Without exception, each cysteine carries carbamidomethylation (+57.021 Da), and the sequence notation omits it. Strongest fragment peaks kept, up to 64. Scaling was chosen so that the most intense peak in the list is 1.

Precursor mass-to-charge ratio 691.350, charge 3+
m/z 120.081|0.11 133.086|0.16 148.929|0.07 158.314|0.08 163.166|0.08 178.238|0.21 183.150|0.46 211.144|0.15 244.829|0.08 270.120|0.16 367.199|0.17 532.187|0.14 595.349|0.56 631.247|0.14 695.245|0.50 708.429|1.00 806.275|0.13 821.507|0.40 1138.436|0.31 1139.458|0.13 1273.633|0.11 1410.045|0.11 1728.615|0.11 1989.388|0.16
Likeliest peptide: PLPSTVLLLSDLQYM(+15.99)DNH - probable, 90%
Elemental formula: C92H146N22O30S; Calculated mass: 2071.0296 Da; Cleavages seen: 8 of 17; Protein: Protein CLP1 homolog (LOC113504921, A0A7E5WR60); Organism: Trichoplusia ni
What each peak is:
708.429	b(7)
595.349	b(6)
695.245	y(5)
183.150	a(2)
821.507	b(8)
1138.436	y(9)
270.120	y(2)
211.144	b(2)
631.247	y(5)-CH4SO
532.187	y(4)
806.275	y(6)-NH3

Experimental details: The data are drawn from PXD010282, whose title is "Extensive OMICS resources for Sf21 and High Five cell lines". Organisms in this study: Spodoptera frugiperda and Trichoplusia ni. Recorded for this sample: strain: High Five; material: cells; extract: tryptic peptides, high pH reversed-phase prefractionated; method: MaxQuant Andromeda peak list, HCD FTMS. Digestion enzyme: trypsin. Fragment peaks have been charge-reduced to 1+ wherever their charge could be determined.